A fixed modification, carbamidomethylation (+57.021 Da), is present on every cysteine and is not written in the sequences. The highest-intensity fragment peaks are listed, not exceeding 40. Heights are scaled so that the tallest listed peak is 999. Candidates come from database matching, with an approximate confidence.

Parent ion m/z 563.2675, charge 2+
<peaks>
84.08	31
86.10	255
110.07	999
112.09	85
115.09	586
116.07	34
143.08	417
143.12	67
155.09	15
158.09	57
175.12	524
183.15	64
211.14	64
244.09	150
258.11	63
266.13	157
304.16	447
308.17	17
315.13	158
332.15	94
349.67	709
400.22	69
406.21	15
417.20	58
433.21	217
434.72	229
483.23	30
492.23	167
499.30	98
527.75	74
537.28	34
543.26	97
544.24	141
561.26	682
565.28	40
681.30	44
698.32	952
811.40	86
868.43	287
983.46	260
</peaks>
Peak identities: 175.12 [y1], 304.16 [y2], 433.21 [y3], 561.26 [y4], 698.32 [y5], 349.67 [y5++], 811.40 [y6], 406.21 [y6++], 868.43 [y7], 434.72 [y7++], 983.46 [y8], 492.23 [y8++], 527.75 [y9++], 143.08 [b2], 258.11 [b3], 315.13 [b4], 565.28 [b6], 158.09 [y1-NH3], 543.26 [y4-H2O], 544.24 [y4-NH3], 681.30 [y5-NH3], 483.23 [y8-H2O++], 115.09 [a2], 244.09 [internal ADG], 266.13 [internal HQ], 308.17 [internal GLH], 86.10 [L/I immonium], 110.07 [H immonium], 112.09 [R-NH3 immonium]
Leading candidate: AADGLHQEER
Assignment confidence: 0.99
Chemical formula: C45H72N16O18

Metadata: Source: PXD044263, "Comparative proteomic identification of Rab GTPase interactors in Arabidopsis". Taxonomy: Arabidopsis thaliana. Sample details: strain: Col-0; material: roots; treatment: naphthyl acetic acid; dose: 5 µM; time: 3 days after treatment (17 days growth); medium: 0.3x Murashige and Skoog, 1% sucrose, liquid; extract: anti-GFP co-immunoprecipitation of crosslinked microsomes. The sample was digested using trypsin. Acquisition instrument: Q Exactive.